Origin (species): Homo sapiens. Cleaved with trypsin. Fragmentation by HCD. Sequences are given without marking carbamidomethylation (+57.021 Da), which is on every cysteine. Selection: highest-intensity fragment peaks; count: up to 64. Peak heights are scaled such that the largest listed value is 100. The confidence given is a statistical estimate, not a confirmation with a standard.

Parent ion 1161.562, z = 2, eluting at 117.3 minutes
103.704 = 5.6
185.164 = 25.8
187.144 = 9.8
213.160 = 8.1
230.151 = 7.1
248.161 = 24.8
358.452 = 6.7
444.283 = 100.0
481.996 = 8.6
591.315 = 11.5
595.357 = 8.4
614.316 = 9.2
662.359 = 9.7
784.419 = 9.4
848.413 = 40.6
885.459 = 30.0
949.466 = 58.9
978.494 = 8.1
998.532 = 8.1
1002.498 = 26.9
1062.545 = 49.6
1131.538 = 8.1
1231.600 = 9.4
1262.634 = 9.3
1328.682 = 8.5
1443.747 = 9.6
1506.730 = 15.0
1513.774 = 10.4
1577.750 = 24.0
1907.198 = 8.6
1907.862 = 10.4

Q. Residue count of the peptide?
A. Length: 22 residues.

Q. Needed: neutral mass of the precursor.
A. The neutral mass is 2321.109 Da, from (m/z − 1.00728) × 2.

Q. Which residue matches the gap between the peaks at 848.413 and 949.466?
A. A residue mass of 101.048, that of threonine (T), matches the observed gap of 101.053.

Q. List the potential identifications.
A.
#1 VLEGNTMADESLITGEAM(+15.99)PVTK	confident

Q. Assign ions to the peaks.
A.
- a2, 185.164
- b2, 213.160
- y2-H2O, 230.151
- y2, 248.161
- y4, 444.283
- y5, 591.315
- b6, 614.316
- y6, 662.359
- y8-CH4SO, 784.419
- y8, 848.413
- y9, 949.466
- y10, 1062.545
- y14, 1506.730
- y15-CH4SO, 1513.774
- y15, 1577.750